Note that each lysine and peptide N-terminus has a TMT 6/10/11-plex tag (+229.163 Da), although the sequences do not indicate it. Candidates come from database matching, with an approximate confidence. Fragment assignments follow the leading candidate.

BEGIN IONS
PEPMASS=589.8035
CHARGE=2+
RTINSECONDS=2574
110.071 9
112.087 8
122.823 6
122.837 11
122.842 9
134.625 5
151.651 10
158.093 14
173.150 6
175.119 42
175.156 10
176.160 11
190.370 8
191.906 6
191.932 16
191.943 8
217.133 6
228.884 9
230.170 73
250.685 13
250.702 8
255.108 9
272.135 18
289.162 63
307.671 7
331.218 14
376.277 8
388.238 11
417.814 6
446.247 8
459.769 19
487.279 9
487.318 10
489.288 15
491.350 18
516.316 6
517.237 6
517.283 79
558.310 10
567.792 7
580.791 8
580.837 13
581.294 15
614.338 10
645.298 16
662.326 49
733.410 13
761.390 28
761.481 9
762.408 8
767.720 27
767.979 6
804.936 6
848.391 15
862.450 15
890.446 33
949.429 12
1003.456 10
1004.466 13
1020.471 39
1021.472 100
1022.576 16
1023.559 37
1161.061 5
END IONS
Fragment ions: 175.119 y1 +R; 289.162 y2 +N; 662.326 y5 +PFE; 848.391 y7 +GE; 331.218 b1 +T; 388.238 b2 +G; 517.283 b3 +E; 614.338 b4 +P; 890.446 b6 +FE; 158.093 y1-NH3; 272.135 y2-NH3; 645.298 y5-NH3; 489.288 a3; 862.450 a6; 581.294 prec-NH3²⁺; 112.087 imm R-NH3; 230.170 whole tag
Best hit: TGEPFENR [near certain, 99%]
PTMs: only the fixed ones; Molecular formula: C48[13C]4H80N13[15N]O17; Calculated mass: 1177.5930 Da; Precursor error: -0.5 ppm; Intensity explained: 44%; Cleavages seen: 6 of 7; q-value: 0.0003; From protein: DNA-directed RNA polymerase subunit beta (rpoB, A0AAQ2MYH5); Position in protein: 1019-1026; Protein's organism: Lacticaseibacillus rhamnosus; Precursor neutral mass: 1177.592 Da; Order not shown by the fragments: F5-E6

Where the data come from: Sample from Lacticaseibacillus rhamnosus. Recorded for this sample: strain: BS-Pro-8 (KCTC 15876BP); material: bacterial vesicles (extracellular vesicles and cell-derived vesicles, pooled); method: TMT 6-plex, nano-LC C18, Orbitrap Exploris 480; tmt channels: extracellular vesicles and cell-derived vesicles. Protease for the digest: trypsin. Note that fragmentation was by HCD.